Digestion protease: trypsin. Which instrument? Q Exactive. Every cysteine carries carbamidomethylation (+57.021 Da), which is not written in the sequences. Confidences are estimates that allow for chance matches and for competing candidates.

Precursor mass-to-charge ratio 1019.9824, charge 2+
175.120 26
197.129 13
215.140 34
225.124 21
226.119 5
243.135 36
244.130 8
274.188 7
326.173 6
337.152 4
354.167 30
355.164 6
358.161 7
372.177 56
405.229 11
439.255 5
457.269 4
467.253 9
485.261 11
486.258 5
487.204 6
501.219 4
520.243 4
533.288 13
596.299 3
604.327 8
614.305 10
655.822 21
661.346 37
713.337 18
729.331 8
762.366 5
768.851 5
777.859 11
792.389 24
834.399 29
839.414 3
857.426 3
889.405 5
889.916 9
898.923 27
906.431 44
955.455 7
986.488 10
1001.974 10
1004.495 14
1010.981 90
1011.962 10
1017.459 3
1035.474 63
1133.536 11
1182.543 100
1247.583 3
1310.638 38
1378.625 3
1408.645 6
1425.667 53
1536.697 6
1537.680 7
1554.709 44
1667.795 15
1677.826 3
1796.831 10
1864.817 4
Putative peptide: EIELEDKFENMGAQMVR, probability 0.99
Modified residues: none
Chemical formula: C86H139N23O30S2
Calculated mass: 2037.9500 Da
Precursor error: +0.1 ppm
Share of listed intensity explained: 93%
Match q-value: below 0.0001
Measured neutral mass: 2037.950 Da
Residues whose order the peaks leave open: none
Fragment annotation: y1 175.120 | y2 274.188 | y3 405.229 | y4 533.288 | y5 604.327 | y6 661.346 | y7 792.389 | y8 906.431 | y9 1035.474 | y10 1182.543 | y11 1310.638 | y11²⁺ 655.822 | y12 1425.667 | y12²⁺ 713.337 | y13 1554.709 | y13²⁺ 777.859 | y14 1667.795 | y14²⁺ 834.399 | y15 1796.831 | y15²⁺ 898.923 | y16²⁺ 955.455 | b2 243.135 | b3 372.177 | b4 485.261 | b5 614.305 | b6 729.331 | b7 857.426 | b8 1004.495 | b9 1133.536 | b10 1247.583 | b11 1378.625 | y8-NH3 889.405 | y9-H2O 1017.459 | y12-NH3 1408.645 | y13-H2O 1536.697 | y13-NH3 1537.680 | y13-H2O²⁺ 768.851 | y15-H2O²⁺ 889.916 | b2-H2O 225.124 | b3-H2O 354.167 | b4-H2O 467.253 | b5-H2O 596.299 | b7-H2O 839.414 | b8-H2O 986.488 | a2 215.140 | a4 457.269 | p-H2O²⁺ 1010.981 | internal DK 244.130 | internal LED 358.161 | internal LEDK 486.258 | internal ELED 487.204 | internal EDKF 520.243